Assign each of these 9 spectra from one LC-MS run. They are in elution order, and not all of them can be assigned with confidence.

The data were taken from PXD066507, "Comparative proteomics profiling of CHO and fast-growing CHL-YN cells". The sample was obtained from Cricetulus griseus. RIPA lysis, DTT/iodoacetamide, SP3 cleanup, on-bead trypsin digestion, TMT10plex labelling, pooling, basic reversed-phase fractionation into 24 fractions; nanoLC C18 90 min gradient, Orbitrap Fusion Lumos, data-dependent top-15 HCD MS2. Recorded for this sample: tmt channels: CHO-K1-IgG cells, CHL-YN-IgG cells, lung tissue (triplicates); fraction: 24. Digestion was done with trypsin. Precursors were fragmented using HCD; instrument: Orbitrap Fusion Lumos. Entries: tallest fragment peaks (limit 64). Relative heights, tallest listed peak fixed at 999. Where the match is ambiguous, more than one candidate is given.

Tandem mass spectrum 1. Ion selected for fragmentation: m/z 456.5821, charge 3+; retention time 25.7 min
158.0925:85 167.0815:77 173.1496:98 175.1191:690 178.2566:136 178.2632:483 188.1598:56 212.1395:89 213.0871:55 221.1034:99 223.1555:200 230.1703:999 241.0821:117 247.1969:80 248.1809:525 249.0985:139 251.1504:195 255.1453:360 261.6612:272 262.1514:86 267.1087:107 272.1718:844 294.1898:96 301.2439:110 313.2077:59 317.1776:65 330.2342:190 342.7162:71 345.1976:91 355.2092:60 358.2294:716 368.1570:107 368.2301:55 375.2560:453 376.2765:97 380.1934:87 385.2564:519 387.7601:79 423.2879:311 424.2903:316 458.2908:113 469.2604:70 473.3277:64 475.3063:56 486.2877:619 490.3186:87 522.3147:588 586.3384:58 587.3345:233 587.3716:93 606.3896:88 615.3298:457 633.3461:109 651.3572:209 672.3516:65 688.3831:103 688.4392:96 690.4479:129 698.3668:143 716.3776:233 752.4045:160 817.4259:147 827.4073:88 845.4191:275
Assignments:
- 175.1191: y1
- 272.1718: y2
- 385.2564: y3
- 522.3147: y4
- 261.6612: y4 2+
- 651.3572: y5
- 752.4045: y6
- 358.2294: b1
- 486.2877: b2
- 615.3298: b3
- 716.3776: b4
- 845.4191: b5
- 158.0925: y1-NH3
- 255.1453: y2-NH3
- 368.2301: y3-NH3
- 633.3461: y5-H2O
- 317.1776: y5-H2O 2+
- 469.2604: b2-NH3
- 698.3668: b4-H2O
- 827.4073: b5-H2O
- 330.2342: a1
- 458.2908: a2
- 587.3345: a3
- 688.3831: a4
- 817.4259: a5
- 223.1555: int HL-CO
- 249.0985: int EH-H2O
- 251.1504: int HL
- 267.1087: int EH
- 368.1570: int TEH
- 380.1934: int EHL
- 230.1703: whole tag
Potential peptides: {"(+229.16)-QQETEHLPR selected as M+1": 0.99}
PTMs: a TMT 6/10/11-plex tag on the N-terminus | Matched intensity: 68% | Cleavages seen: 8 of 8

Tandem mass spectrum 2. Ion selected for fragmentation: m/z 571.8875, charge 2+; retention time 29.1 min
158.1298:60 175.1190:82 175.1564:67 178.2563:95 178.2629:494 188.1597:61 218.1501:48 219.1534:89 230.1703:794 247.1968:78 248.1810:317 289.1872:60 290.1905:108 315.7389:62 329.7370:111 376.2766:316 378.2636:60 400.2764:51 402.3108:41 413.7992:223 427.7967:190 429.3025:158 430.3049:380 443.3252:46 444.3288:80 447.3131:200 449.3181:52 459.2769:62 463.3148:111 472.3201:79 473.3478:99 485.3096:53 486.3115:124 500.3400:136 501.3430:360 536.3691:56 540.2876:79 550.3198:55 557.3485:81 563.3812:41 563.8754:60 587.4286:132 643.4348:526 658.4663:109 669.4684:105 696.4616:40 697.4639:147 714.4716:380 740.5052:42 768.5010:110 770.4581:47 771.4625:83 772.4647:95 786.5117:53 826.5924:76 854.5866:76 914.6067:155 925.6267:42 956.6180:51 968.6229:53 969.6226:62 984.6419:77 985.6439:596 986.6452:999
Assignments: no ion series assigned
Potential peptides: none found

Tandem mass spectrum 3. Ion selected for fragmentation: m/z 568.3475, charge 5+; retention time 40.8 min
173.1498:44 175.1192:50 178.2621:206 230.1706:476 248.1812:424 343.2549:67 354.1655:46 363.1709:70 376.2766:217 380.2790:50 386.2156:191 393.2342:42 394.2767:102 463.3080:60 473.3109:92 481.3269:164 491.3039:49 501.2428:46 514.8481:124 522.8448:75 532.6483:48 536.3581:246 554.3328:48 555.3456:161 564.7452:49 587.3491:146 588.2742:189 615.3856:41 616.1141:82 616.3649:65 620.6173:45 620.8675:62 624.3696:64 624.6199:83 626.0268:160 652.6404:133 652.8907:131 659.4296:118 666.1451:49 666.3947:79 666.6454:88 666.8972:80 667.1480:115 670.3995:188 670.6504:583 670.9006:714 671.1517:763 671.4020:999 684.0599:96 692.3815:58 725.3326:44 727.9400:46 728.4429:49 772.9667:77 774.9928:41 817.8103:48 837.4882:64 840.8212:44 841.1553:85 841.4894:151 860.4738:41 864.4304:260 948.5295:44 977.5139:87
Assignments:
- 376.2766: y1
- 491.3039: y2
- 481.3269: y4 2+
- 555.3456: y8 3+
- 684.0599: y12 3+
- 343.2549: b1
- 394.2767: b3 2+
- 587.3491: b7 2+
- 626.0268: b11 3+
- 564.7452: parent-NH3 5+
- 230.1706: whole tag
Potential peptides: {"(+229.16)-ISK(+229.16)PSSDK(+229.16)ETDK(+229.16)IDK(+229.16) selected as M+1": 0.60}

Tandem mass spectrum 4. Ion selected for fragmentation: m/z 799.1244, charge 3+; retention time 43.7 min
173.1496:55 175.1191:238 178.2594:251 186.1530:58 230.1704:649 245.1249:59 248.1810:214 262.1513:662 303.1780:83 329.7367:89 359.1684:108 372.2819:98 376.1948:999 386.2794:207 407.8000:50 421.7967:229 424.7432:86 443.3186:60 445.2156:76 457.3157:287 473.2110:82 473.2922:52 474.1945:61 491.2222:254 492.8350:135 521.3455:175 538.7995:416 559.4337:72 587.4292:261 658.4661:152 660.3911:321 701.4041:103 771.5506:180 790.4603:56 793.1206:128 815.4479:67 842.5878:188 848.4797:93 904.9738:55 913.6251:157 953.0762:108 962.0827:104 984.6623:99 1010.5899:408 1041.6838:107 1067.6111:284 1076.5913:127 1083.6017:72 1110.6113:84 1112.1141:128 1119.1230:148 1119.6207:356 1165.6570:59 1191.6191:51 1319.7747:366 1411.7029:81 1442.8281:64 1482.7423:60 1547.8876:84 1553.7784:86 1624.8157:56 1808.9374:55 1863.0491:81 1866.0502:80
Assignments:
- 175.1191: y1
- 262.1513: y2
- 376.1948: y3
- 491.2222: y4
- 848.4797: y5
- 424.7432: y5 2+
- 1076.5913: y7
- 538.7995: y7 2+
- 1191.6191: y8
- 1411.7029: y10
- 1482.7423: y11
- 1553.7784: y12
- 1624.8157: y13
- 1808.9374: y15
- 904.9738: y15 2+
- 587.4292: b1
- 658.4661: b2
- 329.7367: b2 2+
- 771.5506: b3
- 386.2794: b3 2+
- 842.5878: b4
- 421.7967: b4 2+
- 913.6251: b5
- 457.3157: b5 2+
- 984.6623: b6
- 492.8350: b6 2+
- 1041.6838: b7
- 521.3455: b7 2+
- 1319.7747: b9
- 660.3911: b9 2+
- 1547.8876: b11
- 953.0762: b12 2+
- 1010.5899: b13 2+
- 1067.6111: b14 2+
- 245.1249: y2-NH3
- 359.1684: y3-NH3
- 473.2110: y4-H2O
- 474.1945: y4-NH3
- 559.4337: a1
- 793.1206: parent-H2O 3+
- 473.2922: int K(+229.16)N(+0.98)
- 701.4041: int DVEK(+229.16)
- 230.1704: whole tag
Potential peptides: {"(+229.16)-K(+229.16)ALAAAGYDVEK(+229.16)N(+0.98)NSR": 0.98}
PTMs: a TMT 6/10/11-plex tag on the N-terminus, a TMT 6/10/11-plex tag on K1, a TMT 6/10/11-plex tag on K12 and deamidation on N13 | Matched intensity: 79% | Cleavages seen: 14 of 15

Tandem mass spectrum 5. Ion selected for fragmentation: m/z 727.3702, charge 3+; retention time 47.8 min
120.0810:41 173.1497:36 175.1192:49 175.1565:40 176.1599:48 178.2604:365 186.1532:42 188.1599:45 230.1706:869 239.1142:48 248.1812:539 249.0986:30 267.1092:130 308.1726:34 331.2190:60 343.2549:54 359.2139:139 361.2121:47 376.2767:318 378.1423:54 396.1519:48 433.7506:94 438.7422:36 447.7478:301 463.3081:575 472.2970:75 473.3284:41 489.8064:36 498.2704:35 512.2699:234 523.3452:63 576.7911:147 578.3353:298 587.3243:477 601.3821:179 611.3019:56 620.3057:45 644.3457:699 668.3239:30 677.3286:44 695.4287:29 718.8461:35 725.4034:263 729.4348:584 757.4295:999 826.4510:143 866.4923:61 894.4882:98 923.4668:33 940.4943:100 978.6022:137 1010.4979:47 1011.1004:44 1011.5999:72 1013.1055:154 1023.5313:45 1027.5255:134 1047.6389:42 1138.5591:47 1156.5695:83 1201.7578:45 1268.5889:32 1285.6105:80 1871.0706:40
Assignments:
- 376.2767: y1
- 463.3081: y2
- 578.3353: y3
- 725.4034: y4
- 826.4510: y5
- 940.4943: y6
- 1027.5255: y7
- 1156.5695: y8
- 1285.6105: y9
- 359.2139: b1
- 472.2970: b2
- 587.3243: b3
- 644.3457: b4
- 757.4295: b5
- 894.4882: b6
- 447.7478: b6 2+
- 1023.5313: b7
- 512.2699: b7 2+
- 576.7911: b8 2+
- 620.3057: b9 2+
- 677.3286: b10 2+
- 923.4668: y6-NH3
- 1010.4979: y7-NH3
- 1138.5591: y8-H2O
- 1268.5889: y9-NH3
- 438.7422: b6-H2O 2+
- 611.3019: b9-H2O 2+
- 668.3239: b10-H2O 2+
- 718.8461: b11-H2O 2+
- 331.2190: a1
- 729.4348: a5
- 866.4923: a6
- 239.1142: int HE-CO
- 249.0986: int HE-H2O
- 267.1092: int HE
- 308.1726: int GIH
- 378.1423: int HEE-H2O
- 396.1519: int HEE
- 120.0810: immonium F
- 230.1706: whole tag
Potential peptides: {"(+229.16)-EIN(+0.98)GIHEESNTFDSK(+229.16) selected as M+1": 0.90}
PTMs: a TMT 6/10/11-plex tag on the N-terminus, deamidation on N3 and a TMT 6/10/11-plex tag on K15 | Matched intensity: 77% | Cleavages seen: 14 of 14

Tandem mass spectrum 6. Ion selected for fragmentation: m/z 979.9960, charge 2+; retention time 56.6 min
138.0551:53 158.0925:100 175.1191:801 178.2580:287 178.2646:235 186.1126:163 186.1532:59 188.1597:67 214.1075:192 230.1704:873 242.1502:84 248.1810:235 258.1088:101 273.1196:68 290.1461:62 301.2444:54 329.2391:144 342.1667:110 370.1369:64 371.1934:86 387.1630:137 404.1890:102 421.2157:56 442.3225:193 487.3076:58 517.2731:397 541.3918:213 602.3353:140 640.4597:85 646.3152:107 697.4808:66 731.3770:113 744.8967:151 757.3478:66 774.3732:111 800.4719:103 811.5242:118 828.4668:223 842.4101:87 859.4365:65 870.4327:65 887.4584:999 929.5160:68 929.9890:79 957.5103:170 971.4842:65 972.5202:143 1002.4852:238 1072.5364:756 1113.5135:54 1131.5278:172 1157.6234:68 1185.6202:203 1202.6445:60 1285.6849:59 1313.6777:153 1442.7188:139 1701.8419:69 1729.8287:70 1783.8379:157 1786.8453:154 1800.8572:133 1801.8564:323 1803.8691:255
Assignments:
- 175.1191: y1
- 290.1461: y2
- 404.1890: y3
- 517.2731: y4
- 646.3152: y5
- 774.3732: y6
- 887.4584: y7
- 1002.4852: y8
- 1131.5278: y9
- 828.4668: b4
- 957.5103: b5
- 1072.5364: b6
- 1185.6202: b7
- 1313.6777: b8
- 1442.7188: b9
- 158.0925: y1-NH3
- 273.1196: y2-NH3
- 387.1630: y3-NH3
- 757.3478: y6-NH3
- 870.4327: y7-NH3
- 1113.5135: y9-H2O
- 800.4719: a4
- 929.5160: a5
- 1157.6234: a7
- 1285.6849: a8
- 971.4842: parent-NH3 2+
- 242.1502: int LQ
- 258.1088: int QE
- 371.1934: int LQE
- 230.1704: whole tag
Potential peptides: {"(+229.16)-LQEK(+100.02)EDLQELNDR": 0.90}
PTMs: a TMT 6/10/11-plex tag on the N-terminus and succinylation on K4 | Matched intensity: 60% | Cleavages seen: 9 of 12

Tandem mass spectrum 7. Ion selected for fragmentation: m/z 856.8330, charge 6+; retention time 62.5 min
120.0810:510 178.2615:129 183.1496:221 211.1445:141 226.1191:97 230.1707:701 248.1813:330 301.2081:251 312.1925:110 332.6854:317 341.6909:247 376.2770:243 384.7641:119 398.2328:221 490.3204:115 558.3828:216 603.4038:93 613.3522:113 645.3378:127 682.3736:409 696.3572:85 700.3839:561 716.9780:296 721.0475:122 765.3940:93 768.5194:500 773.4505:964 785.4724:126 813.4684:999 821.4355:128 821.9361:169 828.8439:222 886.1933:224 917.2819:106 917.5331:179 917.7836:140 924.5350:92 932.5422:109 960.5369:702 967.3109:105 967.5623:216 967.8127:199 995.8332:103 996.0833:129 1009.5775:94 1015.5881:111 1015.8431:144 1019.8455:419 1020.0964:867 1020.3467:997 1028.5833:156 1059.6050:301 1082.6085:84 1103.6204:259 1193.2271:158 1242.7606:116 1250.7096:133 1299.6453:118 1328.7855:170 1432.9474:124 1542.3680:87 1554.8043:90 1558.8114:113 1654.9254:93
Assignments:
- 376.2770: y1
- 1432.9474: y6
- 716.9780: y6 2+
- 1193.2271: y15 2+
- 1242.7606: y16 2+
- 828.8439: y16 3+
- 1328.7855: y18 2+
- 886.1933: y18 3+
- 924.5350: y19 3+
- 1009.5775: y22 3+
- 1542.3680: y23 2+
- 1028.5833: y23 3+
- 1654.9254: y25 2+
- 1103.6204: y25 3+
- 301.2081: b1
- 613.3522: b4
- 700.3839: b5
- 813.4684: b6
- 960.5369: b7
- 1059.6050: b8
- 682.3736: b5-H2O
- 785.4724: a6
- 932.5422: a7
- 312.1925: int PLT
- 558.3828: int TVK(+229.16)
- 768.5194: int PLTVK(+229.16)
- 120.0810: immonium F
- 230.1707: whole tag
Potential peptides: {"(+229.16)-APNTSLFVPLTVK(+229.16)PQGPSADGDVGAELTRPLDK(+229.16)NEVK(+229.16)K(+229.16) selected as M+1": 0.90}
PTMs: a TMT 6/10/11-plex tag on the N-terminus, a TMT 6/10/11-plex tag on K13, a TMT 6/10/11-plex tag on K33, a TMT 6/10/11-plex tag on K37 and a TMT 6/10/11-plex tag on K38 | Matched intensity: 50% | Cleavages seen: 15 of 37

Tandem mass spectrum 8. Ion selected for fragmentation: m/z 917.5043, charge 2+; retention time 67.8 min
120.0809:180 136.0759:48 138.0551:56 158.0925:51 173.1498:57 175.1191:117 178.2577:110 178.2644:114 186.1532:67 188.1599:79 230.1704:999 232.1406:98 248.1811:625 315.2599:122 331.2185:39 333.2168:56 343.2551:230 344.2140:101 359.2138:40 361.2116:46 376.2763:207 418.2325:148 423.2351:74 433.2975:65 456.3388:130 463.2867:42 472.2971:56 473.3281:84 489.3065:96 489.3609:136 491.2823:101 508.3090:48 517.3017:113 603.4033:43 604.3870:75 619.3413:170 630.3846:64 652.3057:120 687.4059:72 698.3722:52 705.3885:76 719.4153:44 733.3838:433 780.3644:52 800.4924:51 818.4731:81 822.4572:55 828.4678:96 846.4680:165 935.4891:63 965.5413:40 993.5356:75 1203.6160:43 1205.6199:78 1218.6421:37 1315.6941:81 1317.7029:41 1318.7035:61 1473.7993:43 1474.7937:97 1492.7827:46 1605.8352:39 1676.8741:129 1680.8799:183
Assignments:
- 175.1191: y1
- 232.1406: y2
- 1203.6160: y11
- 361.2116: b1
- 418.2325: b2
- 517.3017: b3
- 630.3846: b4
- 687.4059: b5
- 800.4924: b6
- 158.0925: y1-NH3
- 333.2168: a1
- 489.3065: a3
- 230.1704: whole tag
Potential peptides: {"(+229.16)-MGVLGLC(+57.02)NTLAIEGR selected as M+1": 0.90}
PTMs: a TMT 6/10/11-plex tag on the N-terminus and carbamidomethylation on C7 | Matched intensity: 27% | Cleavages seen: 8 of 14

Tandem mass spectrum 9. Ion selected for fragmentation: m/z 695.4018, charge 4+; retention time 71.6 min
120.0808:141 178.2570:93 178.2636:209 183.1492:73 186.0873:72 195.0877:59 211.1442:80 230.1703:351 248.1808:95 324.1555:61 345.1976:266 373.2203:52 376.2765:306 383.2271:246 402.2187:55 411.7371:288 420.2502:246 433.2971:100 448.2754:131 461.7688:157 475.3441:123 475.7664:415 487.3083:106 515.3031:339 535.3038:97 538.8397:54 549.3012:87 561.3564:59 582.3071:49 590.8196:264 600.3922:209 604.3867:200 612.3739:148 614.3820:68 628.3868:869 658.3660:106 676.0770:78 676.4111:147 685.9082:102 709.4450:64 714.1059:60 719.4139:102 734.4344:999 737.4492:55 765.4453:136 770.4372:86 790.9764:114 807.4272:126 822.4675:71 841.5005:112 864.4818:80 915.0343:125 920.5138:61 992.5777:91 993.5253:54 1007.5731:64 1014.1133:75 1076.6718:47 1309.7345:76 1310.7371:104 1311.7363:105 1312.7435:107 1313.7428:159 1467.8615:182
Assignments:
- 376.2765: y1
- 475.3441: y2
- 604.3867: y3
- 719.4139: y4
- 1076.6718: y5
- 538.8397: y5 2+
- 612.3739: y6 2+
- 685.9082: y7 2+
- 1467.8615: y8
- 734.4344: y8 2+
- 790.9764: y9 2+
- 841.5005: y10 2+
- 915.0343: y11 2+
- 1007.5731: y13 2+
- 345.1976: b1
- 402.2187: b2
- 515.3031: b3
- 628.3868: b4
- 765.4453: b5
- 383.2271: b5 2+
- 822.4675: b6
- 411.7371: b6 2+
- 475.7664: b7 2+
- 549.3012: b8 2+
- 1311.7363: b10
- 590.8196: b9-H2O 2+
- 487.3083: a3
- 600.3922: a4
- 737.4492: a5
- 183.1492: int LP-CO
- 186.0873: int GQ
- 195.0877: int HG
- 211.1442: int LP
- 864.4818: int PFFK(+229.16)D
- 993.5253: int PFFK(+229.16)DE
- 120.0808: immonium F
- 230.1703: whole tag
- 1312.7435: b10 iso1
- 1313.7428: b10 iso2
Potential peptides: {"(+229.16)-N(+0.98)GLLHGQFTLPFFK(+229.16)DEVK(+229.16)": 0.99}
PTMs: a TMT 6/10/11-plex tag on the N-terminus, deamidation on N1, a TMT 6/10/11-plex tag on K14 and a TMT 6/10/11-plex tag on K18 | Matched intensity: 75% | Cleavages seen: 17 of 17